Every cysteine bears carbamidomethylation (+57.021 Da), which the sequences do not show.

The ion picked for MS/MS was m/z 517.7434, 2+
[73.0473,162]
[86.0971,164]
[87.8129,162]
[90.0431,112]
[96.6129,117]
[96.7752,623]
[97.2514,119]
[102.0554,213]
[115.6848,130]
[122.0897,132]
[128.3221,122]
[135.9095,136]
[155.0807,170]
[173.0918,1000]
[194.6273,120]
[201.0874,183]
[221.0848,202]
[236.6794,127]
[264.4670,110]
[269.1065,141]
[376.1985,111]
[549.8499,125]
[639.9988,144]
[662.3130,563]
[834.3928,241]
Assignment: AETAWEEAK [0.90]
Formula: C45H67N11O17
Intensity explained: 41%
Backbone bonds with an ion: 2 of 8
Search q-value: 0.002
Protein match: Carboxypeptidase 1 (ypwA, P50848)
Protein positions: 113-121
Species: Bacillus subtilis
Peak annotations: immonium E (102.0554), a2 (173.0918), b2 (201.0874), y5 (662.3130), y7 (834.3928)

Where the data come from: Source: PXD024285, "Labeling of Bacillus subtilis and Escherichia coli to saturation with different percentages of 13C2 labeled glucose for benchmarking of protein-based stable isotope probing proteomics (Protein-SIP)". Species in the dataset: Escherichia coli and Bacillus subtilis subsp. subtilis 6051-HGW. Recorded for this sample: strain: ATCC 6051; material: cells; medium: Bacillus minimal medium with glucose; treatment: glucose-2-13C labeling; dose: 0% 13C2 glucose (natural abundance). Proteolytic enzyme: trypsin. The spectra come from Q Exactive Plus, and fragmentation was by HCD.